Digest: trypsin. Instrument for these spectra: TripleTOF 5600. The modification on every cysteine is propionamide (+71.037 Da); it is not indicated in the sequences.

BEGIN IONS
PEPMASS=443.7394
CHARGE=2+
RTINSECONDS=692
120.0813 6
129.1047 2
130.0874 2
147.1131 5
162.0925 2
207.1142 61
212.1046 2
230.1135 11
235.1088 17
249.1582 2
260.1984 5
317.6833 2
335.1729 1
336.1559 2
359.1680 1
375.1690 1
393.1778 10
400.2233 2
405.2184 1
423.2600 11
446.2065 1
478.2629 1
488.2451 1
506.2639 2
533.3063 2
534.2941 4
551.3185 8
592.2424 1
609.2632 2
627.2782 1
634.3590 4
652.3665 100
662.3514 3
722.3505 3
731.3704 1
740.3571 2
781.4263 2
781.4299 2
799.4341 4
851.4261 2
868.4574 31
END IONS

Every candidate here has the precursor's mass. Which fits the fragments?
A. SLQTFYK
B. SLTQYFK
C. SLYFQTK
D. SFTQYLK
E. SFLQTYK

Candidate D, SFTQYLK. Totals of matched b and y ions: 4 for A, 4 for B, 4 for C, 11 for D and 6 for E.

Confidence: firm, 99%
Peaks accounted for: 147.1131: y1 +K, 260.1984: y2 +L, 423.2600: y3 +Y, 551.3185: y4 +Q, 652.3665: y5 +T, 799.4341: y6 +F, 400.2233: y6++, 235.1088: b2 +SF, 336.1559: b3 +T, 627.2782: b5 +QY, 740.3571: b6 +L, 130.0874: y1-NH3, 533.3063: y4-H2O, 534.2941: y4-NH3, 634.3590: y5-H2O, 317.6833: y5-H2O++, 781.4263: y6-H2O, 446.2065: b4-H2O, 609.2632: b5-H2O, 722.3505: b6-H2O, 207.1142: a2, 212.1046: int(TQ-H2O), 230.1135: int(TQ), 375.1690: int(TQY-H2O), 393.1778: int(TQY), 506.2639: int(TQYL), 120.0813: F immonium